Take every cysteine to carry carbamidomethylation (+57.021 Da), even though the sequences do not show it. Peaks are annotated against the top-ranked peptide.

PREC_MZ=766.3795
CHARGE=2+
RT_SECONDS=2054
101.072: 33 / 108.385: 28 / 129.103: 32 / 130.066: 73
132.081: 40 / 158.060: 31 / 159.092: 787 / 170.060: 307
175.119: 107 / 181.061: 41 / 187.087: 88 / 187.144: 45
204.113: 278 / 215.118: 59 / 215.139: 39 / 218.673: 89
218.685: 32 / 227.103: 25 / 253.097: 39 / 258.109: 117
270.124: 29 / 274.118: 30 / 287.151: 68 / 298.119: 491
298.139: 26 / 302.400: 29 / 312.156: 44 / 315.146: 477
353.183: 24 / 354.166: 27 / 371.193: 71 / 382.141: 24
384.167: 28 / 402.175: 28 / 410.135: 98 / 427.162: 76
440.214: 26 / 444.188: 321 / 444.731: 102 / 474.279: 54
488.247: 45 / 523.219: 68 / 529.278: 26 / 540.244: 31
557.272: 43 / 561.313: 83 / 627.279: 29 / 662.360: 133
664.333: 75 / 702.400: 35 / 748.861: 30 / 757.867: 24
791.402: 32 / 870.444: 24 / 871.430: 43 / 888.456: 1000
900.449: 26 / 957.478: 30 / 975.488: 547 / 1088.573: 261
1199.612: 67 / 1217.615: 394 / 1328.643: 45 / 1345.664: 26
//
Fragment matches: immonium Q 101.07, immonium W 159.09, y1 175.12, internal-PE 227.10, internal-QE 258.11, a2 287.15, b2-NH3 298.12, b2 315.15, internal-QEL-H2O 353.18, internal-QEL 371.19, b3-NH3 427.16, b3 444.19, y7++ 444.73, y3 474.28, y8++ 488.25, a4 529.28, b4-NH3 540.24, b4 557.27, y4 561.31, b5-NH3 627.28, y5 662.36, y11-H2O++ 664.33, prec-NH3++ 757.87, y6 791.40, y7-H2O 870.44, y7-NH3 871.43, y7 888.46, y8-H2O 957.48, y8 975.49, y9 1088.57, y10-H2O 1199.61, y10 1217.62, y11-NH3 1328.64, y11 1345.66
First choice: WQELSPETSGK(gg)R, 99%
Mass error: +1.2 ppm; Explained intensity: 76%; Backbone bonds with an ion: 10 of 11; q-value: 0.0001; Protein: E3 ubiquitin-protein ligase RNF216 (RNF216, Q9NWF9); Location: 415-426; Residues the ladder does not order: G10-K11

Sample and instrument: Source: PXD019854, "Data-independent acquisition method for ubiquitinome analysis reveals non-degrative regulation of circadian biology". Origin (species): Homo sapiens. The sample: strain: U2OS; material: cells; treatment: MG132 (proteasome inhibitor); dose: 10 µM; time: 4 h; medium: DMEM with 10% fetal bovine serum; extract: diGly (K-ε-GG) antibody enrichment; fraction: pool P2. The proteins underwent trypsin digestion. Spectra were acquired by HCD fragmentation; the instrument was Q Exactive.